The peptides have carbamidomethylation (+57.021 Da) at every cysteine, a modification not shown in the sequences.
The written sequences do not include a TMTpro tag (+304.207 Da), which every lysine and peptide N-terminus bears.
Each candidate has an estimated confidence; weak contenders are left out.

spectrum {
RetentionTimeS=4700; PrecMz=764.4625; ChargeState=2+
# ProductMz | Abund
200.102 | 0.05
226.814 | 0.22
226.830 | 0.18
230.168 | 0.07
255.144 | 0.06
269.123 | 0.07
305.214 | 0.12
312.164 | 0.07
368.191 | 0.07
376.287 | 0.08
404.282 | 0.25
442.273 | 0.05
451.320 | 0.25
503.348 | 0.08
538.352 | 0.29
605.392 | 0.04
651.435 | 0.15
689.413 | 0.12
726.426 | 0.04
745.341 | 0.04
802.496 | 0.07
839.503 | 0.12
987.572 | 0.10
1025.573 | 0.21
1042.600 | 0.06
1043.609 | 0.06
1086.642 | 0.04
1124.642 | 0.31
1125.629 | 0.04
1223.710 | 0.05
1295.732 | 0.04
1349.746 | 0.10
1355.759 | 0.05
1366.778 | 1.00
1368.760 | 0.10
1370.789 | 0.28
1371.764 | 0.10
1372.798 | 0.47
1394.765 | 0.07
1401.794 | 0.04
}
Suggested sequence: VVGQ[+0.9840]LGQVLGPR (98%)
PTMs: deamidation on Q4
Error: -0.0 ppm
Precursor neutral mass: 1526.910 Da
Order not fixed by the main ion series: G3-Q4, G6-Q7, L9-R12
Labelled peaks:
1124.64	y11
404.28	b1
1025.57	y10
689.41	b4
305.21	tag ion
839.50	y8
987.57	b7
503.35	b2
376.29	a1
312.16	y3-17
802.50	b5
255.14	y2-17
442.27	y4
1086.64	b8
726.43	y7

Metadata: The enzyme used for digestion was trypsin. The mass spectrometer used for acquisition was Orbitrap Fusion Lumos.